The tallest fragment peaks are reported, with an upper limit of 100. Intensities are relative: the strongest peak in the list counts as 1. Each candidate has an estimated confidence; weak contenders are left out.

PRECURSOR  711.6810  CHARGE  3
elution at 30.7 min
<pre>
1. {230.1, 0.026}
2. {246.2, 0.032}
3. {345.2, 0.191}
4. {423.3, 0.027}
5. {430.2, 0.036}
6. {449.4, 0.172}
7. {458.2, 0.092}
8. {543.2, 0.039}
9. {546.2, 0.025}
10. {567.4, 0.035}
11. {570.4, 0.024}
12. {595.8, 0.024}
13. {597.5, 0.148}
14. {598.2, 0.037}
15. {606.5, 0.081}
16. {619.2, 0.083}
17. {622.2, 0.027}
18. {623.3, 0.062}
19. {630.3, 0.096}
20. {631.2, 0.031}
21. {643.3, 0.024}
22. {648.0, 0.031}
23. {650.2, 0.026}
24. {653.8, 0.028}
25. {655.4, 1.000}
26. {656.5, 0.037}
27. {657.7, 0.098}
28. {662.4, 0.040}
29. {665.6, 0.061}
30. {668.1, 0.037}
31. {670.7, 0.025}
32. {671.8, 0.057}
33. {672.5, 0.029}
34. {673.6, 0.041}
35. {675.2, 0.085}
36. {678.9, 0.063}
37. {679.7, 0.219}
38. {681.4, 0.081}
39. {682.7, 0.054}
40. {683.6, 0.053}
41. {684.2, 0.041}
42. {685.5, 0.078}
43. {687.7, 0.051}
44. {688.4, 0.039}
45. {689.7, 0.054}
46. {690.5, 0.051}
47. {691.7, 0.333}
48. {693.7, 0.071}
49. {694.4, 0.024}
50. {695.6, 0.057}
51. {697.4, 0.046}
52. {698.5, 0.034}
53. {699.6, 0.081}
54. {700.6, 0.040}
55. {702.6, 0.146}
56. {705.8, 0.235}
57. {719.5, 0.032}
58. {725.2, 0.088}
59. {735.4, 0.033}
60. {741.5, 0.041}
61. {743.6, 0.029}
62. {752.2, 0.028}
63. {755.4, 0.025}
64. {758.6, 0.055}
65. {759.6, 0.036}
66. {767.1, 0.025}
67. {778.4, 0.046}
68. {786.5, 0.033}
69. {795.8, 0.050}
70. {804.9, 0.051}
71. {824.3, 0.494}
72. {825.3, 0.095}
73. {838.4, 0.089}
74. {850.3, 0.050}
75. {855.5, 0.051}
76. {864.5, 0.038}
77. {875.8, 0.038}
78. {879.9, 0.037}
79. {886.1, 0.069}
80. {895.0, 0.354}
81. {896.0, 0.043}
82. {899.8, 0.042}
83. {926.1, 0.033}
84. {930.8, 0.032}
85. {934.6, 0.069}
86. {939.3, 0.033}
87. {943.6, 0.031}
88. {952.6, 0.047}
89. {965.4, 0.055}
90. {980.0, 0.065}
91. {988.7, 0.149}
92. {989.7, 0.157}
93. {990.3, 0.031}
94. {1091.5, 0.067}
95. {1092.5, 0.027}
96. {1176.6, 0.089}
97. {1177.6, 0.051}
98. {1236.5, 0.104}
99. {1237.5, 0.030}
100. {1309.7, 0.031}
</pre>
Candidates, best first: {"(+229.16)-DLPWRPAEDGHSHAC(+57.02)R": 0.99}
PTMs: a TMT 6/10/11-plex tag on the N-terminus and carbamidomethylation on C15
Elemental formula: C88[13C]4H138N29[15N]O27S
Calculated mass: 2132.0173 Da
Intensity explained: 46%
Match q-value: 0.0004
From protein: Laminin subunit beta-2 (LAMB2, P55268)
Taxon: Homo sapiens
Order not shown by the fragments: P3-W4, P6-E8, G10-H11, A14-C15
Fragment matches: 655.4 b9²⁺; 824.3 y7; 895.0 y15²⁺; 705.8 precursor-H2O³⁺; 345.2 b1; 449.4 b5²⁺; 1236.5 y11; 630.3 y5; 825.3 y7 iso1; 458.2 b2; 1176.6 b8-H2O; 838.4 y14²⁺; 675.2 b10-H2O²⁺ or b10-NH3²⁺; 619.2 y11²⁺; 980.0 b15²⁺; 795.8 b12²⁺; 741.5 b4; 543.2 y4; 864.5 b13²⁺; 430.2 a2; 939.3 y8; 1309.7 b9; 631.2 y5 iso1; 1237.5 y11 iso1

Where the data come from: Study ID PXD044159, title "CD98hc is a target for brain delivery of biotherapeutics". The biological material was derived from Homo sapiens. Protein cleavage by trypsin. These are CID spectra acquired on Orbitrap Fusion. Fragment m/z values are accurate only to about 0.5.